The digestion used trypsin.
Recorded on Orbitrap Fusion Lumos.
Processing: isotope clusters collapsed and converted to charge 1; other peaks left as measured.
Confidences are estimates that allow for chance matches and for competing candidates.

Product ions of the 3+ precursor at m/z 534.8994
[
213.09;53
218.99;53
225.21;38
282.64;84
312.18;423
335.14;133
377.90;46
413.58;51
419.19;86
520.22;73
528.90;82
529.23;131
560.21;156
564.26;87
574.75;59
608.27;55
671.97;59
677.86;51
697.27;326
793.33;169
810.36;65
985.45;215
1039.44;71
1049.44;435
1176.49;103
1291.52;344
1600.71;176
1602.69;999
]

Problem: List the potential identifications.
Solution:
1. [Acetyl]-MDRDHINDHDHR: 99%

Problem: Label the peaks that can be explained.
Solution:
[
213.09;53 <?>
218.99;53 <?>
225.21;38 <?>
282.64;84 <y4(2+)>
312.18;423 <y2>
335.14;133 <?>
377.90;46 <?>
413.58;51 <?>
419.19;86 <?>
520.22;73 <b8(2+)>
528.90;82 <precursor-18(3+)>
529.23;131 <precursor-17(3+)>
560.21;156 <b4>
564.26;87 <y4>
574.75;59 <?>
608.27;55 <?>
671.97;59 <?>
677.86;51 <?>
697.27;326 <b5>
793.33;169 <y6>
810.36;65 <b6>
985.45;215 <?>
1039.44;71 <b8>
1049.44;435 <?>
1176.49;103 <b9>
1291.52;344 <b10>
1600.71;176 <?>
1602.69;999 <precursor>
]

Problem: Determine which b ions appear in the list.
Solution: b4, b5, b6, b8, b9 and b10.

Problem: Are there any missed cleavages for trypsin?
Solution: Total missed: 1 (after R3).

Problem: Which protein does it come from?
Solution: Protein SNA3 (SNA3, P14359), residues 1 to 12.